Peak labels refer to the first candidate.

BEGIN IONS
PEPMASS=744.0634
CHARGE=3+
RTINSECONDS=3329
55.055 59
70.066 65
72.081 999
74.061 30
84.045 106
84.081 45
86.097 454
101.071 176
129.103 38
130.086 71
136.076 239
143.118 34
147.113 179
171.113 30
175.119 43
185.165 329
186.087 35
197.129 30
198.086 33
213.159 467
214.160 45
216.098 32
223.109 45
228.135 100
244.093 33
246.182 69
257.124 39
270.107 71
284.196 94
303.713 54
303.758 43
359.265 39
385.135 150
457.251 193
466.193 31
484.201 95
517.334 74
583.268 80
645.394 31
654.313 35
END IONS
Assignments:
147.11: y1 +K
74.06: y1 2+
246.18: y2 +V
359.27: y3 +L
517.33: y5 +GT
645.39: y6 +Q
213.16: b2 +VL
284.20: b3 +A
129.10: y1-H2O
130.09: y1-NH3
185.17: a2
186.09: int QG
198.09: int QS-H2O
216.10: int QS
228.14: int VQ
257.12: int QQ
270.11: int PGD
385.14: int PGDD
484.20: int PGDDV
583.27: int PGDDVV
70.07: imm(P)
72.08: imm(V)
84.05: imm(Q-NH3)
84.08: imm(K-NH3)
86.10: imm(L/I)
101.07: imm(Q)
136.08: imm(Y)
Peptide: VLAPGDDVVVQSYNQQGTLVK
Probability: 90%
Modified residues: none | Molecular formula: C98H160N26O33 | Theoretical neutral mass: 2229.1641 Da | Explained intensity: 86% | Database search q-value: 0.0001 | Protein match: Endonuclease MutS2 (mutS2, A0A3F3H1U5) | Species: Fructobacillus tropaeoli | Measured neutral mass: 2229.168 Da

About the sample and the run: Species: Fructobacillus tropaeoli. Conditions of this sample: strain: CRL 2034; material: cell-free extract; medium: MRSf; time: 24 h growth; extract: size-exclusion chromatography selenium peak fraction, trypsin digest. Protease: trypsin. Run on Q Exactive HF, fragmented with HCD.